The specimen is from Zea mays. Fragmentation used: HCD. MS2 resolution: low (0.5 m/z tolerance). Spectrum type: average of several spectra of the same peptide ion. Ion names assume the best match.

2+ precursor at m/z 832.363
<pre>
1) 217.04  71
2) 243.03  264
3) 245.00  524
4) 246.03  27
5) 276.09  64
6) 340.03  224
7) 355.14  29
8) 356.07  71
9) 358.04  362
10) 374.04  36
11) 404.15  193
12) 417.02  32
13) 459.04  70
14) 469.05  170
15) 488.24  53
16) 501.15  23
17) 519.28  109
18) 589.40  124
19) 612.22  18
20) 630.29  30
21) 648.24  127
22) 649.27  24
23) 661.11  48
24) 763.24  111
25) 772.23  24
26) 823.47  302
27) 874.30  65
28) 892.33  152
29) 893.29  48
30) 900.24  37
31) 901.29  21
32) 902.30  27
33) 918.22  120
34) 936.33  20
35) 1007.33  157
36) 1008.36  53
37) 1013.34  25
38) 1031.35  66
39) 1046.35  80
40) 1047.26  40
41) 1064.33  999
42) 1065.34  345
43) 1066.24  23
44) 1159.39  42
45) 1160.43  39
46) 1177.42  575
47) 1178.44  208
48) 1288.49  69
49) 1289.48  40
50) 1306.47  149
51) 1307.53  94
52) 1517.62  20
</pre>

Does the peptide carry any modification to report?
No, none to report.

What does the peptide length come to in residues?
Number of residues: 14.

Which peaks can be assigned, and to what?
276.09 y2 +EK, 404.15 y3 +K, 519.28 y4 +D, 648.24 y5 +E, 763.24 y6 +D, 892.33 y7 +E, 1007.33 y8 +D, 1064.33 y9 +G, 1177.42 y10 +L, 589.40 y10²⁺, 1306.47 y11 +E, 245.00 b2 +ED, 358.04 b3 +L, 772.23 b7, 901.29 b8 +E, 501.15 y4-H2O, 630.29 y5-H2O, 874.30 y7-H2O, 1046.35 y9-H2O, 1159.39 y10-H2O, 1288.49 y11-H2O, 340.03 b3-H2O, 469.05 b4-H2O, 217.04 a2, 459.04 a4, 823.47 p-H2O²⁺, 649.27 y5 M+1, 893.29 y7 M+1, 1008.36 y8 M+1, 1065.34 y9 M+1, 1178.44 y10 M+1, 1307.53 y11 M+1

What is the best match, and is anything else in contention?
  EDLELGDEDEDKEK - 99%

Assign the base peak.
m/z 1064.33 = y9; the last 9 residues (GDEDEDKEK), charge 1+.

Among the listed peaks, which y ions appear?
y2, y3, y4, y5, y6, y7, y8, y9, y10 and y11.